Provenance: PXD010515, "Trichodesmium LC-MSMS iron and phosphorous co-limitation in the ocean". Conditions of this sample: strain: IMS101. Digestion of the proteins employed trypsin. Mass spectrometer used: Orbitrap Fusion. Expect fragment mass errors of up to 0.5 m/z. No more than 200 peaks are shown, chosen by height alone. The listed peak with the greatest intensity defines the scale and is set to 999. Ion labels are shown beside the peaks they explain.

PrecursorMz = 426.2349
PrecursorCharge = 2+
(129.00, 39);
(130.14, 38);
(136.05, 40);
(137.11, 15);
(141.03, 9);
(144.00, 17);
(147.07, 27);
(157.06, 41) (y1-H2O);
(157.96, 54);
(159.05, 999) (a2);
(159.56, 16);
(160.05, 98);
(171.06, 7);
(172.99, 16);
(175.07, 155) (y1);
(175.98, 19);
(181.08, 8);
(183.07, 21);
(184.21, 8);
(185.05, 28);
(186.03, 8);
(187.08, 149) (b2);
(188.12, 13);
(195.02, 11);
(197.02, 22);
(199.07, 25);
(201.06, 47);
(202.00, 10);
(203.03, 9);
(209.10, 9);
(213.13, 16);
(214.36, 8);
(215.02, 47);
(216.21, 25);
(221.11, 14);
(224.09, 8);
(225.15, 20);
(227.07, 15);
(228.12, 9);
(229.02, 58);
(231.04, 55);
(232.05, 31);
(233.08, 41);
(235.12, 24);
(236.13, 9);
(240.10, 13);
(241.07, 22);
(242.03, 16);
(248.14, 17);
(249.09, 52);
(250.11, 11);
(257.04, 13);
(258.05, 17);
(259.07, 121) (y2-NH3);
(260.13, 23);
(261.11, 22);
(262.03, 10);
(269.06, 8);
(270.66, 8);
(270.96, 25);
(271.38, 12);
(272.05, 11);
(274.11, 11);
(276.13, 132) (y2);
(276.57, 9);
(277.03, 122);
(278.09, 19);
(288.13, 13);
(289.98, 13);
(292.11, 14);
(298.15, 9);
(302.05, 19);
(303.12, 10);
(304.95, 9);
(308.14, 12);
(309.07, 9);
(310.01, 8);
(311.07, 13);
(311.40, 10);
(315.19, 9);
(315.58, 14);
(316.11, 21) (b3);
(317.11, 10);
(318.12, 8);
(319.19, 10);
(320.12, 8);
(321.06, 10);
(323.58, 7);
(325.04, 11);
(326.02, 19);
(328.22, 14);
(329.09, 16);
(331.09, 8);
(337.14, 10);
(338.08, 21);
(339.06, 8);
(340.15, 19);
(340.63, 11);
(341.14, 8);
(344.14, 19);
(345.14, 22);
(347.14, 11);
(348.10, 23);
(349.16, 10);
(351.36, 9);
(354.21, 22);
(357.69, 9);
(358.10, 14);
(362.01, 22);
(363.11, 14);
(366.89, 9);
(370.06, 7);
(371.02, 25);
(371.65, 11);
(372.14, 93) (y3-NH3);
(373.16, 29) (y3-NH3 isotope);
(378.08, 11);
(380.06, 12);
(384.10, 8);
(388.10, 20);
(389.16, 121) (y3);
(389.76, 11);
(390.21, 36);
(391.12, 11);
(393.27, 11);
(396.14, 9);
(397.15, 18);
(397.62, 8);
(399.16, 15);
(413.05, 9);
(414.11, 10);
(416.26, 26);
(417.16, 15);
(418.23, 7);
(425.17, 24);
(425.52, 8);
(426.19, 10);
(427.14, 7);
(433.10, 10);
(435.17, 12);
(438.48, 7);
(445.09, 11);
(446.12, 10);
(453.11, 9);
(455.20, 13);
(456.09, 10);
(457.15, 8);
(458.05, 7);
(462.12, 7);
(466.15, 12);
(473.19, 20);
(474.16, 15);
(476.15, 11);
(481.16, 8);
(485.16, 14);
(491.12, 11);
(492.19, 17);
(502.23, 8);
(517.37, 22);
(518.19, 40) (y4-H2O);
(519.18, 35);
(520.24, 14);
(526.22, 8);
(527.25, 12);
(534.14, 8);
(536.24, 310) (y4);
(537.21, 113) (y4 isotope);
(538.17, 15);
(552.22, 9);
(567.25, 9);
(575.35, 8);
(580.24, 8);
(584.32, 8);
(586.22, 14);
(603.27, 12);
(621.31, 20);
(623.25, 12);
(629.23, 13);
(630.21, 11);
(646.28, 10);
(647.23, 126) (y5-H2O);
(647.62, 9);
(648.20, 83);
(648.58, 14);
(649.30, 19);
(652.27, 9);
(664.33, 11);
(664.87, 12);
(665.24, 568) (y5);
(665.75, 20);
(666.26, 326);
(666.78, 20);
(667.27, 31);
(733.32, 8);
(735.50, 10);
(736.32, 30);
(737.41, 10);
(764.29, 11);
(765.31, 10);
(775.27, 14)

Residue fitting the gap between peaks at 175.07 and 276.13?
The spacing of 101.06 matches threonine (T), whose residue mass is 101.05.

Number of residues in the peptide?
The peptide is 7 residues long.

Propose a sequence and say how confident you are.
SVEFLTR
Confidence in the match: 99%

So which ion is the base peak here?
The peak at m/z 159.05 comes from a2, that is, the first 2 residues (SV), charge 1+, minus CO.

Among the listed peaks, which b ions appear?
b2 and b3.